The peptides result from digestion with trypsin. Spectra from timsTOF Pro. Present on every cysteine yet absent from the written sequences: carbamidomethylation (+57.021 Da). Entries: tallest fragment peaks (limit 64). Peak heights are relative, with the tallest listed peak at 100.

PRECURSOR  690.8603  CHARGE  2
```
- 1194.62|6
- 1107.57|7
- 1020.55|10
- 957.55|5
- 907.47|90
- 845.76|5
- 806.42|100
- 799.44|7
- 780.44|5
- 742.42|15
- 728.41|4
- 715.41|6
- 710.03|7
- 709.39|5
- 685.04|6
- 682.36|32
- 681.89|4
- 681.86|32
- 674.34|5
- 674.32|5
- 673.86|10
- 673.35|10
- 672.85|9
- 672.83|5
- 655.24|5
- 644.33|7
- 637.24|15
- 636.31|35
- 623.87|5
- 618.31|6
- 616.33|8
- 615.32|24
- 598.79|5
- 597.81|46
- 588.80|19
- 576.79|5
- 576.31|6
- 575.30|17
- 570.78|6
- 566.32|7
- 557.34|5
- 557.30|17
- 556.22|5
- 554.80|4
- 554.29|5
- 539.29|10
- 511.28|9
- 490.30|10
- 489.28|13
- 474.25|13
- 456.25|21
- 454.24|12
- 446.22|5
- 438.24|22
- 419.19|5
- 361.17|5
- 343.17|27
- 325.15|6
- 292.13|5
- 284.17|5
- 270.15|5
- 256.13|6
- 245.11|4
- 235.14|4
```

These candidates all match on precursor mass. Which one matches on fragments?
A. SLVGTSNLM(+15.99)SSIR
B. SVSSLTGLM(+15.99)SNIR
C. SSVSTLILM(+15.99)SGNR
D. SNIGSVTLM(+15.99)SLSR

Pick B, SVSSLTGLM(+15.99)SNIR.

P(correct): 99%
Peak assignments: 256.13 b3-H2O | 361.17 b4 | 454.24 y8 2+ | 456.25 b5-H2O | 474.25 b5 | 489.28 y4 | 554.29 y10 2+ | 557.30 b6-H2O | 575.30 b6 | 588.80 y11-H2O 2+ | 597.81 y11 2+ | 618.31 y5-H2O | 636.31 y5 | 681.86 p-H2O 2+ | 682.36 p-NH3 2+ | 742.42 y7-CH4SO | 806.42 y7 | 907.47 y8 | 1020.55 y9 | 1107.57 y10 | 1194.62 y11